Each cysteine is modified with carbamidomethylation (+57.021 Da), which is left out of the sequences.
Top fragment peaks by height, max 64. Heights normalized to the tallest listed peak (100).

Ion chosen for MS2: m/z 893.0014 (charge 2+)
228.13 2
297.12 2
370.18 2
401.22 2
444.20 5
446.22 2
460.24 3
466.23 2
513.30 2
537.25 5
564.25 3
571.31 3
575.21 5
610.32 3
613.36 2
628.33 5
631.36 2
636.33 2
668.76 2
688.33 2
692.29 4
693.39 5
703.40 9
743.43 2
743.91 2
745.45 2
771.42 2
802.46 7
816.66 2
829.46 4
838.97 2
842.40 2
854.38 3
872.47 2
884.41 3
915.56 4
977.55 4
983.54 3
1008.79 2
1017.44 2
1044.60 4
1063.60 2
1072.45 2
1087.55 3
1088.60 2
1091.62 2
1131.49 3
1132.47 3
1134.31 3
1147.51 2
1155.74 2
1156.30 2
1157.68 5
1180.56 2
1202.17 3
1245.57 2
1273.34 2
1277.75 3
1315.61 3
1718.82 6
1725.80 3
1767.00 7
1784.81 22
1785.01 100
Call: EKGEALLELVQDVTLK (90%)
Monoisotopic mass: 1783.9931 Da; Error: -2.7 ppm; Matched intensity: 46%; Cleavages seen: 6 of 15; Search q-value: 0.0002; From protein: Nesprin-1 (SYNE1, Q8NF91); Observed mass: 1783.988 Da; Residues the ladder does not order: E1-E4, A5-L6, Q11-K16
Identified fragments:
228.13 2 n/a
297.12 2 n/a
370.18 2 n/a
401.22 2 n/a
444.20 5 b(4)
446.22 2 n/a
460.24 3 n/a
466.23 2 n/a
513.30 2 n/a
537.25 5 n/a
564.25 3 n/a
571.31 3 n/a
575.21 5 n/a
610.32 3 b(6)-H2O
613.36 2 n/a
628.33 5 b(6)
631.36 2 n/a
636.33 2 n/a
668.76 2 n/a
688.33 2 n/a
692.29 4 n/a
693.39 5 n/a
703.40 9 y(6)
743.43 2 n/a
743.91 2 n/a
745.45 2 n/a
771.42 2 n/a
802.46 7 y(7)
816.66 2 n/a
829.46 4 n/a
838.97 2 n/a
842.40 2 n/a
854.38 3 n/a
872.47 2 n/a
884.41 3 n/a
915.56 4 y(8)
977.55 4 n/a
983.54 3 b(9)
1008.79 2 n/a
1017.44 2 n/a
1044.60 4 y(9)
1063.60 2 n/a
1072.45 2 n/a
1087.55 3 n/a
1088.60 2 n/a
1091.62 2 n/a
1131.49 3 n/a
1132.47 3 n/a
1134.31 3 n/a
1147.51 2 n/a
1155.74 2 n/a
1156.30 2 n/a
1157.68 5 y(10)
1180.56 2 n/a
1202.17 3 n/a
1245.57 2 n/a
1273.34 2 n/a
1277.75 3 n/a
1315.61 3 n/a
1718.82 6 n/a
1725.80 3 n/a
1767.00 7 n/a
1784.81 22 n/a
1785.01 100 precursor

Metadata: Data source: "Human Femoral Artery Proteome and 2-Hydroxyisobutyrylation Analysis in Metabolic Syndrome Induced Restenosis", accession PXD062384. Organism(s): Homo sapiens. Digestion: trypsin. Tandem mass spectra were obtained on timsTOF Pro. Fragment peaks have been charge-reduced to 1+ wherever their charge could be determined.